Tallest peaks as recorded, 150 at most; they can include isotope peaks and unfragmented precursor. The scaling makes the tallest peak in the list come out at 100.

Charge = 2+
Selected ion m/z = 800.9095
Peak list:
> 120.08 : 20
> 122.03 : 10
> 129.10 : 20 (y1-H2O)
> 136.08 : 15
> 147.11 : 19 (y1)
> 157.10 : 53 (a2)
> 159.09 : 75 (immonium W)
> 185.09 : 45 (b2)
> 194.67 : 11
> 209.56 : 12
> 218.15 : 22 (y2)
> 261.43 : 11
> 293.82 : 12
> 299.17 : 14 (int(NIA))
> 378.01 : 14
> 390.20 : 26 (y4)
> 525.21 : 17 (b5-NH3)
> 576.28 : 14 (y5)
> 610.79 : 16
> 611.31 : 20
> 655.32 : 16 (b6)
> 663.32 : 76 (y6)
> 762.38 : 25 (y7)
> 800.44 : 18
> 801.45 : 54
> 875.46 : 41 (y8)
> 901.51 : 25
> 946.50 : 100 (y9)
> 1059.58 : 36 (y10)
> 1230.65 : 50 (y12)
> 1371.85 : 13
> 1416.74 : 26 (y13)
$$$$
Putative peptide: SPWGNIALVSWGDAK (99%)
Modifications: none
Molecular formula: C74H109N19O21
Bonds covered: 11 of 14
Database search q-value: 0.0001
Protein match: Serine hydrolase-like protein 2 (LOC113492370, A0A7E5VBJ1)
Taxon: Trichoplusia ni
Order not shown by the fragments: S1-P2, G4-N5, G12-D13

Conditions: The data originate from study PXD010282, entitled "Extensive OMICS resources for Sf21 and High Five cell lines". Species in the dataset: Spodoptera frugiperda and Trichoplusia ni. The sample: strain: High Five; material: cells; extract: tryptic peptides, high pH reversed-phase prefractionated; method: MaxQuant Andromeda peak list, HCD FTMS. enzyme=trypsin. Multiply charged fragments may be listed at their singly charged m/z, since the data were charge-deconvoluted.